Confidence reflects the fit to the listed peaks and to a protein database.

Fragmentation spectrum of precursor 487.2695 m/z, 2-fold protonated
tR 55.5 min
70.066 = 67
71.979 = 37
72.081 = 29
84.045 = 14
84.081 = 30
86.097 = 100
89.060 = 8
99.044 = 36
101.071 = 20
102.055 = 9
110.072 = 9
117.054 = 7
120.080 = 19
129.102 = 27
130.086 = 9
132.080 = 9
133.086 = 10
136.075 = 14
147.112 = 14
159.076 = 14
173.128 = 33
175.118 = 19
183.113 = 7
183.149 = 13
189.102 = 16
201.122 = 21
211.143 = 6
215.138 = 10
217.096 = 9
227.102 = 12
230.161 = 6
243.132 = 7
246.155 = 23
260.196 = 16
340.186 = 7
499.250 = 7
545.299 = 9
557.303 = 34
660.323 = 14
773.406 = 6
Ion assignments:
ion	m/z
imm(L/I)	86.097
a2	173.128
y1	175.118
b2-H2O	183.113
b2	201.122
y2	246.155
y5	545.299
y6	660.323
y7	773.406
Putative peptide: SLIDLADAR (0.99)
Theoretical neutral mass: 972.5240 Da | Mass error: +0.4 ppm | Bonds covered: 5 of 8 | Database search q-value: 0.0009 | From protein: tRNA-specific 2-thiouridylase MnmA (mnmA, A0A0K2G703) | Location: 114-122 | Taxon: Nitrospira moscoviensis | Measured neutral mass: 972.524 Da | Order taken from the database: S1-L2, L5-D7

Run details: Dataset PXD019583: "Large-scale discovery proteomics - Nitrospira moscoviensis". organism=Nitrospira moscoviensis. Recorded for this sample: run type: fraction series; strain: M-1; genome: NZ_CP011801.1; material: cells; medium: NOB mineral salts medium with nitrite; setting: membrane bioreactor, steady state; extract: soluble protein fraction, high pH reversed-phase fractionated; fraction: high pH fraction 3. Protease: trypsin. Mass spectrometer used: Q Exactive.